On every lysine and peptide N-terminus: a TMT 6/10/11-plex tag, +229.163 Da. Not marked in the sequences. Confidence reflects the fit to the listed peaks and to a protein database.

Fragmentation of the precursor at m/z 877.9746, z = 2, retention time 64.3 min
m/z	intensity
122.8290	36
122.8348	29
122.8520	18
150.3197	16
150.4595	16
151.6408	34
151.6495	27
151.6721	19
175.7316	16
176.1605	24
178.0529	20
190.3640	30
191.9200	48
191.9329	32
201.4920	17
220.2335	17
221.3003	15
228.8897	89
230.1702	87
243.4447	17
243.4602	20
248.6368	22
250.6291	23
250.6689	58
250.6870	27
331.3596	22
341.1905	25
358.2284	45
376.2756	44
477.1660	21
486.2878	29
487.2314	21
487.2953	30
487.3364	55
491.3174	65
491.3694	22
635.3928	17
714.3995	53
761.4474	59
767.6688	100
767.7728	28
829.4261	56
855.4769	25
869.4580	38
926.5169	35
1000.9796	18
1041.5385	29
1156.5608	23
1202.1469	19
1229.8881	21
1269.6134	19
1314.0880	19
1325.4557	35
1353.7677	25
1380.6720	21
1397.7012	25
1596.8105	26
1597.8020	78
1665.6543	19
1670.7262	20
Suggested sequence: QQLDDAGYTSAK
Estimated probability: 99%
Competing matches: none in contention
Chemical formula: C70[13C]8H125N17[15N]2O26
Precursor mass error: +5.4 ppm
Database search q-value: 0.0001
Precursor neutral mass: 1753.935 Da
Order taken from the database: G7-Y8, T9-A11
Annotation:
mz,ion
230.1702,whole tag
829.4261,b5
714.3995,b4
358.2284,b1
376.2756,y1
869.4580,p-NH3++
926.5169,y7
486.2878,b2
1041.5385,y8
1397.7012,y11
855.4769,y6
1156.5608,y9
1380.6720,y11-NH3
635.3928,y4

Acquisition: Biological source: Lacticaseibacillus rhamnosus. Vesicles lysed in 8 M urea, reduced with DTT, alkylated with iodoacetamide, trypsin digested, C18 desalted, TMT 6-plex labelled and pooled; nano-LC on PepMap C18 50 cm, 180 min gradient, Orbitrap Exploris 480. Experimental condition: strain: BS-Pro-8 (KCTC 15876BP); material: bacterial vesicles (extracellular vesicles and cell-derived vesicles, pooled); method: TMT 6-plex, nano-LC C18, Orbitrap Exploris 480; tmt channels: extracellular vesicles and cell-derived vesicles. Digestion of the proteins employed trypsin. Fragmentation | HCD.